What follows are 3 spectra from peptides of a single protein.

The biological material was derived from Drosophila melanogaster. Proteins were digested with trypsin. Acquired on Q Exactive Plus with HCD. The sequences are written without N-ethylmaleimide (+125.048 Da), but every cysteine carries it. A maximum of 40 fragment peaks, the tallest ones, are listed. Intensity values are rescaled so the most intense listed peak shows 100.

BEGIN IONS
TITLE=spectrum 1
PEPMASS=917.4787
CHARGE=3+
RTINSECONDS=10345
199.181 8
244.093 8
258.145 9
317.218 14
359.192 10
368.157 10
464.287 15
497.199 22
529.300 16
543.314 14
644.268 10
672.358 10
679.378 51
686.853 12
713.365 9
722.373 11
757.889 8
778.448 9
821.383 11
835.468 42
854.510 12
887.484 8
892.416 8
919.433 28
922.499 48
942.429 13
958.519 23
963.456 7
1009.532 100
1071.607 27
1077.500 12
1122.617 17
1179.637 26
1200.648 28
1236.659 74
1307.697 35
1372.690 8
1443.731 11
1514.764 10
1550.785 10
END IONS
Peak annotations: {"317.218": "y3", "464.287": "y4", "679.378": "y6", "778.448": "y7", "835.468": "y8", "922.499": "y9", "1009.532": "y10", "1122.617": "y11", "1179.637": "y12", "1236.659": "y13", "1307.697": "y14", "1550.785": "y17", "258.145": "b3", "359.192": "b4", "529.300": "b6", "887.484": "b9", "958.519": "b10", "1071.607": "b11", "1200.648": "b12", "1372.690": "b14", "686.853": "b14^2", "1443.731": "b15", "722.373": "b15^2", "1514.764": "b16", "757.889": "b16^2", "713.365": "b15-H2O^2", "244.093": "int(N(deam)GA)"}
Peptide call: SGLTGIKTEALEN(deam)GAAGGLSSGVSQFGLK, high, 95%

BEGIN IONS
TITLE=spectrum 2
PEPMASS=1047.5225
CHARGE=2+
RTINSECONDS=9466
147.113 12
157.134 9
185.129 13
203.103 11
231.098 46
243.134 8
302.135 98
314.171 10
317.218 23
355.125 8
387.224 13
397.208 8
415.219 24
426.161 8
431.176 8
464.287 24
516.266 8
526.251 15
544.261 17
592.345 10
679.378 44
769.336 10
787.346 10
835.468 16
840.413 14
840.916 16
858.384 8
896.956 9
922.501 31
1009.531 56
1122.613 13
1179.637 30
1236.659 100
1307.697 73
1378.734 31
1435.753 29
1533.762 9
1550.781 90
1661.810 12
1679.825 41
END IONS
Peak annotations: {"147.113": "y1", "317.218": "y3", "464.287": "y4", "592.345": "y5", "679.378": "y6", "835.468": "y8", "922.501": "y9", "1009.531": "y10", "1122.613": "y11", "1179.637": "y12", "1236.659": "y13", "1307.697": "y14", "1378.734": "y15", "1435.753": "y16", "1550.781": "y17", "1679.825": "y18", "840.413": "y18^2", "896.956": "y19^2", "231.098": "b2", "302.135": "b3", "415.219": "b4", "544.261": "b5", "787.346": "b8", "858.384": "b9", "1533.762": "y17-NH3", "1661.810": "y18-H2O", "397.208": "b4-H2O", "526.251": "b5-H2O", "769.336": "b8-H2O", "203.103": "a2", "387.224": "a4", "516.266": "a5", "157.134": "int(AL-CO)", "185.129": "int(AL)", "243.134": "int(LE)", "314.171": "int(EAL)", "840.916": "y18^2 iso1"}
Peptide call: TEALEN(deam)GAAGGLSSGVSQFGLK, very high, 99%

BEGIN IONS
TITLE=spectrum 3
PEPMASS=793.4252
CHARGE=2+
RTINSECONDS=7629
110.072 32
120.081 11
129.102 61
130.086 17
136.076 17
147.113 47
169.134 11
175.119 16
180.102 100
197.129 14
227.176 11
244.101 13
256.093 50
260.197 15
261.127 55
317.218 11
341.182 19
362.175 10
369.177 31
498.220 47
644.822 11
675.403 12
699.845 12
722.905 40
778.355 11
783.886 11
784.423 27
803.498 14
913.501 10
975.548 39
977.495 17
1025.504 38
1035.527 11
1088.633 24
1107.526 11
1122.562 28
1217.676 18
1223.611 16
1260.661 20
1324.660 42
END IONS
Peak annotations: {"147.113": "y1", "260.197": "y2", "317.218": "y3", "675.403": "y7", "803.498": "y8", "975.548": "y10", "1088.633": "y11", "1217.676": "y12", "722.905": "y15^2", "256.093": "b3", "369.177": "b4", "498.220": "b5", "129.102": "y1-H2O", "130.086": "y1-NH3", "341.182": "a4", "784.423": "p-H2O^2"}
Peptide call: (+26)-DGGLELGDKSGLTGIK, high, 90%

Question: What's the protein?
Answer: Brahma associated protein 155 kDa (mor, Q9VF03).

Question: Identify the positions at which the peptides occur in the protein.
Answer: DGGLELGDKSGLTGIK (595-610), SGLTGIKTEALENGAAGGLSSGVSQFGLK (604-632), TEALENGAAGGLSSGVSQFGLK (611-632).

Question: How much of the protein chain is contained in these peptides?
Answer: 38/1209 residues (3%).